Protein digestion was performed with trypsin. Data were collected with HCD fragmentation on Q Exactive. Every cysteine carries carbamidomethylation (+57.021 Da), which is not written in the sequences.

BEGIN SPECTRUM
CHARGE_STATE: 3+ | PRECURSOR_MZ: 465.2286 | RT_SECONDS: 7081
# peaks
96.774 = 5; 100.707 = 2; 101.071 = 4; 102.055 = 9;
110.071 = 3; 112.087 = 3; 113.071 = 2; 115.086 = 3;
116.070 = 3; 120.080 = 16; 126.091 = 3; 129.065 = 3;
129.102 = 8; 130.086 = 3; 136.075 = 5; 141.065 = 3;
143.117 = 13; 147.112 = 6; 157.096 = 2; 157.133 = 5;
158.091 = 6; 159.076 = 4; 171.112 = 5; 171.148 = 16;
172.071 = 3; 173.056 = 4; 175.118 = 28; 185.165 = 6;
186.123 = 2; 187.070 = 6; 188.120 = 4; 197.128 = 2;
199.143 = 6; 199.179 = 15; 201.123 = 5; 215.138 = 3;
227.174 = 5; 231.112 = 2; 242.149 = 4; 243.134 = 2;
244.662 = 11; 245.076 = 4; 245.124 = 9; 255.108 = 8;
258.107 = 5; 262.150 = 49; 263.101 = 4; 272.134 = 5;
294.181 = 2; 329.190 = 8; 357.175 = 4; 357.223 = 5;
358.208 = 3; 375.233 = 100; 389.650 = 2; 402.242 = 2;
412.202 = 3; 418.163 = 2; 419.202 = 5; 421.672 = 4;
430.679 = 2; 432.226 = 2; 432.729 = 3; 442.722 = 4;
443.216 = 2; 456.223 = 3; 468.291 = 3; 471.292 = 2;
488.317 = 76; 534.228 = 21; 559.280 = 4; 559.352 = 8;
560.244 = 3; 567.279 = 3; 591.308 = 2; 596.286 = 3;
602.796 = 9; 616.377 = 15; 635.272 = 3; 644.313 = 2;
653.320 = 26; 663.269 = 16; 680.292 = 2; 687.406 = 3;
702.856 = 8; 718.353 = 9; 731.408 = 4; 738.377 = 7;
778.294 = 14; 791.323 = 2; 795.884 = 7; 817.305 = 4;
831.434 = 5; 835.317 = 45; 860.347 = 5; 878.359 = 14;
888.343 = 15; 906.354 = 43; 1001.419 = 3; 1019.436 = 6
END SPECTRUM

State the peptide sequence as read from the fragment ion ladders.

Charge 3+ and m/z 465.2286 put the neutral mass of the precursor at 1392.664 Da.

y series | from C-terminus | start H2O + H+ (19.018):
y1 175.118: +156.100 = R
y2 262.150: +87.032 = S
y3 375.233: +113.083 = L/I
y4 488.317: +113.084 = L/I
y5 559.352: +71.035 = A
y6 616.377: +57.025 = G
y7 731.408: +115.031 = D
Taking the last y ion from MH+ leaves 662.26 = unidentified residues

b series | from N-terminus | start H+ (1.007):
b2 272.134: +271.127 = a mass that would fit D + R
b3 419.202: +147.068 = F
b4 534.228: +115.026 = D
b5 663.269: +129.041 = E
b6 778.294: +115.025 = D
b7 835.317: +57.023 = G
b8 906.354: +71.037 = A
b9 1019.436: +113.082 = L/I
Remainder from the last b ion to MH+ minus water: 356.22 = unidentified residues

Reading, N- to C-terminus: [271.127 Da]FDEDGALLSR (unresolved stretches are given as masses). Any L could be I.

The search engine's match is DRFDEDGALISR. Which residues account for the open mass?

Gap 271.127 -> DR (271.128)
Calculated mass 1392.663 Da; observed 1392.664 Da.

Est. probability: 99%
Fragment assignments: 375.233 is y(3); 488.317 is y(4); 262.150 is y(2); 835.317 is b(7); 906.354 is b(8); 175.118 is y(1); 534.228 is b(4); 120.080 is imm F; 663.269 is b(5); 199.179 is LI-CO internal; 888.343 is b(8)-H2O; 616.377 is y(6); 878.359 is a(8); 778.294 is b(6); 244.662 is y(4)++; 102.055 is imm E; 245.124 is y(2)-NH3; 559.352 is y(5); 255.108 is b(2)-NH3; 158.091 is y(1)-NH3; 1019.436 is b(9); 272.134 is b(2); 201.123 is IS internal; 227.174 is LI internal; 357.223 is y(3)-H2O; 419.202 is b(3); 101.071 is GA-CO internal; 242.149 is GAL internal; 817.305 is b(7)-H2O; 731.408 is y(7); 357.175 is DGAL internal; 263.101 is FD internal; 188.120 is y(3)++; 245.076 is DE internal; 173.056 is DG internal; 129.065 is GA internal; 1001.419 is b(9)-H2O; 358.208 is y(3)-NH3; 635.272 is a(5); 112.087 is imm R-NH3; 418.163 is b(7)++; 471.292 is y(4)-NH3; 389.650 is b(6)++